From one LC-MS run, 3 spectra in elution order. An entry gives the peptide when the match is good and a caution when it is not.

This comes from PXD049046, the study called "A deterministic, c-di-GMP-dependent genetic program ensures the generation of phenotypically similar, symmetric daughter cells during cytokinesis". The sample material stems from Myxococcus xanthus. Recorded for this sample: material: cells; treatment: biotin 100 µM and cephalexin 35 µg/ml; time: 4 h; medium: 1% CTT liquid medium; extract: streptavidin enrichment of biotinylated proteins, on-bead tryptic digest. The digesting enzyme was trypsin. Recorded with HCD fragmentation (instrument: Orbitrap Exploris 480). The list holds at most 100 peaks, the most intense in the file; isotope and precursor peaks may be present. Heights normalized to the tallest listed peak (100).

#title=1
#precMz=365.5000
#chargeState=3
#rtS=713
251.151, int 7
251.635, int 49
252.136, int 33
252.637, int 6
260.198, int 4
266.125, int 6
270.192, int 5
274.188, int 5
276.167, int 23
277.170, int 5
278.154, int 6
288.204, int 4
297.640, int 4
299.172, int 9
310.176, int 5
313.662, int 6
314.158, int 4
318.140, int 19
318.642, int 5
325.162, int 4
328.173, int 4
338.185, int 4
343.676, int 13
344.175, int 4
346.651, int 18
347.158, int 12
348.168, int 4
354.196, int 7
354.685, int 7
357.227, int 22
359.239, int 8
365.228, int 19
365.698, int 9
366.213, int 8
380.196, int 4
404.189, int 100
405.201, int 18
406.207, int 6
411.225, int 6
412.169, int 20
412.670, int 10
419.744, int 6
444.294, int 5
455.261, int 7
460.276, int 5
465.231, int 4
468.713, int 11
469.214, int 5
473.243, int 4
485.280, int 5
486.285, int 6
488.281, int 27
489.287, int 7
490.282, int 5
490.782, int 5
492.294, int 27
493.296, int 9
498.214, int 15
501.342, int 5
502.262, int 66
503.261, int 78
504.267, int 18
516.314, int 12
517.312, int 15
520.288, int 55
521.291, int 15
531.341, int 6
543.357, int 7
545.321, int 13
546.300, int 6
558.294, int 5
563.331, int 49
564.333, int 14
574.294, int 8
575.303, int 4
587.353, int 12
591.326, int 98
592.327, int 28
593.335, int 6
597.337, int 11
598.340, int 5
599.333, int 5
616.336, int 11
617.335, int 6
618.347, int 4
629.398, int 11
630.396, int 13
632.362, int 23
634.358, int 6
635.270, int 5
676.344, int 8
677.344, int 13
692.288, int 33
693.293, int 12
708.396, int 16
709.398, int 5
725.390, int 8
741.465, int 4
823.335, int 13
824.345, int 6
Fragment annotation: y4^2 (318.14) | y4^2 13C (318.64) | y2 (338.19) | y5^2 (346.65) | y6^2 (412.17) | y6^2 13C (412.67) | y7^2 (468.71) | y7^2 13C (469.21) | y3 (498.21) | y4 (635.27) | y5 (692.29) | y5 13C (693.29) | y6 (823.34) | y6 13C (824.35)
Putative IDs:
* SALMGHC[+57.0215]YR | highly likely, 90%
Monoisotopic mass: 1093.4797 Da | Neutral mass: 1093.478 Da | Residues whose order the peaks leave open: S1-A2, Y8-R9

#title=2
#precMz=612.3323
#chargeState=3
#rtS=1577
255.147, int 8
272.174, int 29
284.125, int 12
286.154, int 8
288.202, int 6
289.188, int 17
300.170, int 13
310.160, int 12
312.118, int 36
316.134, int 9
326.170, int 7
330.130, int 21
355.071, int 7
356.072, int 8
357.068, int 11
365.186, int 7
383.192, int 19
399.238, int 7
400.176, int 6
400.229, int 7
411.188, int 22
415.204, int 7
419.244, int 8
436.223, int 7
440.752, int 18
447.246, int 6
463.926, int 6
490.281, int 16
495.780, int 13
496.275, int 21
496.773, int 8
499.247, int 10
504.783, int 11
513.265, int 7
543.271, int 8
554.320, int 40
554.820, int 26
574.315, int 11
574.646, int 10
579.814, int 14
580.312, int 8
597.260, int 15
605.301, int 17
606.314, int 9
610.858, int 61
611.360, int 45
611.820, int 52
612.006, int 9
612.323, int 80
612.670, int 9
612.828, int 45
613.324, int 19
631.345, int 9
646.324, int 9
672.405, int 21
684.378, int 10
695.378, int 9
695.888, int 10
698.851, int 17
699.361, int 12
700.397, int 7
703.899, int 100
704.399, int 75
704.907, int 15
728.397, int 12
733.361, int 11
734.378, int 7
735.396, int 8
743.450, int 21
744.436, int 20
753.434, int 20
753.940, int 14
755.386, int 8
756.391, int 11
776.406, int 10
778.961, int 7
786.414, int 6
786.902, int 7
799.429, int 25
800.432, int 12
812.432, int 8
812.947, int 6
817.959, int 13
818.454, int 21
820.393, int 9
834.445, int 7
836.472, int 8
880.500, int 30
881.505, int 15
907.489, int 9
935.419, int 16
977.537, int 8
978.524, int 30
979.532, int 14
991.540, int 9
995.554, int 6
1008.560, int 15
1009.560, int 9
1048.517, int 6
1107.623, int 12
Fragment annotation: y3 (289.19) | b3-18 (312.12) | b3 (330.13) | internal-VWL (399.24) | b4-18 (411.19) | y9^2 (440.75) | y10-17^2 (496.28) | y10-17^2 13C (496.77) | y10^2 (504.78) | y11^2 (554.32) | y11^2 13C (554.82) | b5-18 (597.26) | y7 (672.41) | y13-17^2 (695.38) | y13^2 (703.90) | y13^2 13C (704.40) | y13^2 13C2 (704.91) | y8 (743.45) | y14^2 (753.43) | y14^2 13C (753.94) | y15^2 (817.96) | y15^2 13C (818.45) | y9 (880.50) | y9 13C (881.51) | y10-17 (991.54) | y10 (1008.56) | y10 13C (1009.56) | y11 (1107.62)
Putative IDs:
* EAEVWLVQHAGQVVAAK | almost certain, 99%
Monoisotopic mass: 1833.9737 Da | Neutral mass: 1833.975 Da | Residues whose order the peaks leave open: E1-A2, W5-L6, G11-V14, A15-K17

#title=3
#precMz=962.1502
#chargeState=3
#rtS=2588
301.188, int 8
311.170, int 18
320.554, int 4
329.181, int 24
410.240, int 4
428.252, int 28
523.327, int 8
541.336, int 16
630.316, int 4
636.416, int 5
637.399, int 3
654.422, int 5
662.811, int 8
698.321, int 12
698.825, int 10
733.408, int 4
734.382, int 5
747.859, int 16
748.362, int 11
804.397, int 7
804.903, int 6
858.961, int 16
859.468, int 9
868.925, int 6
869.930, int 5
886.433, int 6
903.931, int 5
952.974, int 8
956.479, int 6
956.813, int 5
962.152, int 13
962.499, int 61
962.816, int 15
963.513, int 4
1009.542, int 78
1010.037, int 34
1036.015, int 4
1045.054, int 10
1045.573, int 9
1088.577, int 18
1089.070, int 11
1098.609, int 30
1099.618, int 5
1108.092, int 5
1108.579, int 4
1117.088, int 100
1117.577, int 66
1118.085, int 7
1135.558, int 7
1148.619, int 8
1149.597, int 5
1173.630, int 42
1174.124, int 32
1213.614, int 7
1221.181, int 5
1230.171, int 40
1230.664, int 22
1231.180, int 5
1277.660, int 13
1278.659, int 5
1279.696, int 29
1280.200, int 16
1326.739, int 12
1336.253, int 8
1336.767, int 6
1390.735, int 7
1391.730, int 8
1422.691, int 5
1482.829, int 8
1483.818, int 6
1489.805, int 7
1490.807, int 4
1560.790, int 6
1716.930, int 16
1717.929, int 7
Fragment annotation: y12-18^2 (630.32) | b12^2 (662.81) | b13^2 (698.32) | b13^2 13C (698.83) | y7 (733.41) | b14^2 (747.86) | b14^2 13C (748.36) | b15^2 (804.40) | b15^2 13C (804.90) | b16^2 (868.93) | b17-17^2 (903.93) | b18-18^2 (952.97) | parent-17^3 (956.48) | parent-17^3 13C (956.81) | parent^3 (962.15) | y11 (1148.62) | y12 (1277.66) | y12 13C (1278.66) | y13 (1390.74) | y13 13C (1391.73) | y14 (1489.81) | y14 13C (1490.81)
Putative IDs:
* VEDGKEESVDVHAVLESVTQMAASVVR | about even, 60%
* none of these | about even, 40%
Neutral mass: 2883.429 Da